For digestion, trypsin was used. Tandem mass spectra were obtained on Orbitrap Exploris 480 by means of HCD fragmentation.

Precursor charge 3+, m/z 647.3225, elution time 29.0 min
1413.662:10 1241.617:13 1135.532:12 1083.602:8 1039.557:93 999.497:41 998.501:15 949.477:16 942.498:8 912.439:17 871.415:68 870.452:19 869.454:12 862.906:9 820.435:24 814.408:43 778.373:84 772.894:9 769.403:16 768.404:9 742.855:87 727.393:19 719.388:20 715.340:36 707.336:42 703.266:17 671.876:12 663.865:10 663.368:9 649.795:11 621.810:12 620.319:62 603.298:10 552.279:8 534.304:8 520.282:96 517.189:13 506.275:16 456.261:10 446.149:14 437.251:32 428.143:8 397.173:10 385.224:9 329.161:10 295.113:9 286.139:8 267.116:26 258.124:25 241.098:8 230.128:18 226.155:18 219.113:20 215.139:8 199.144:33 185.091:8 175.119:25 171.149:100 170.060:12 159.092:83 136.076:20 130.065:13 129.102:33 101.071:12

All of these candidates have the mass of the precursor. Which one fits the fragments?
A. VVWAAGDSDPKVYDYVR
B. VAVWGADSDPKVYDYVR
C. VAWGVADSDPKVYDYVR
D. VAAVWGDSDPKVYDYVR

A
Matched b and y ions: 17 for A, 11 for B, 9 for C and 11 for D.

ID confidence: 99%
Peaks accounted for: 175.12 is y1; 437.25 is y3; 552.28 is y4; 715.34 is y5; 814.41 is y6; 942.50 is y7; 1039.56 is y8; 520.28 is y8^2; 1241.62 is y10; 1413.66 is y12; 707.34 is y12^2; 742.86 is y13^2; 778.37 is y14^2; 871.42 is y15^2; 199.14 is b2; 385.22 is b3; 456.26 is b4; 862.91 is y15-17^2; 912.44 is y16-17^2; 171.15 is a2; 226.16 is int PK; 230.13 is int WA-28; 258.12 is int WA; 329.16 is int WAA; 136.08 is Imm-Y; 159.09 is Imm-W